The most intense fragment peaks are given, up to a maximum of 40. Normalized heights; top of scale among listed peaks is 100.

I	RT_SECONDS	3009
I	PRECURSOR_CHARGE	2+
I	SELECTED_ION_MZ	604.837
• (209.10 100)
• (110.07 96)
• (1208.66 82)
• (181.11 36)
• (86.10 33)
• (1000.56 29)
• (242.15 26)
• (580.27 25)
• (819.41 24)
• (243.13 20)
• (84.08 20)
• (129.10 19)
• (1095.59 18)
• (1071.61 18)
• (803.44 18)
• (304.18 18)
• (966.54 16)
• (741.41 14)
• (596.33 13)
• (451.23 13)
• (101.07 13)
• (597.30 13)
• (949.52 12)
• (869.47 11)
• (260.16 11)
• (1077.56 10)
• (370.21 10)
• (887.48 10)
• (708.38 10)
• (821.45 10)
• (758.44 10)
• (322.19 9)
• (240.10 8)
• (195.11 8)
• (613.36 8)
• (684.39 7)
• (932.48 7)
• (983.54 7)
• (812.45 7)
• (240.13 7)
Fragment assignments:
- y_2, 260.16
- y_6, 758.44
- y_7, 887.48
- y_8, 1000.56
- y_9, 1071.61
- b_2, 209.10
- b_3, 322.19
- b_4, 451.23
- b_5, 580.27
- b_6, 708.38
- b_7, 821.45
- b_8, 949.52
- b_9, 1077.56
- y_2-H2O, 242.15
- y_2-NH3, 243.13
- y_3-H2O, 370.21
- y_6-NH3, 741.41
- y_7-H2O, 869.47
- y_8-NH3, 983.54
- b_3-H2O, 304.18
- b_7-H2O, 803.44
- b_8-NH3, 932.48
- a_2, 181.11
- precursor, 1208.66
- imm. K-NH3, 84.08
- imm. L/I, 86.10
- imm. Q, 101.07
- imm. H, 110.07
Likeliest peptide: HALEEKLQQL
Posterior probability: 0.99
Formula: C53H89N15O17
Calculated monoisotopic mass: 1207.6561 Da
Backbone bonds with an ion: 9 of 9
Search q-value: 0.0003
Source protein: Pleckstrin homology domain-containing family A member 5 (PLEKHA5, Q9HAU0)
Taxon: Homo sapiens
Observed mass: 1207.659 Da
Residues whose order the peaks leave open: none

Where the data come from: The sample was obtained from Homo sapiens. Recorded for this sample: extract: MHC class I immunoprecipitated peptides. Data were acquired on peptides that had not been treated with a protease. Acquired on orbitrap.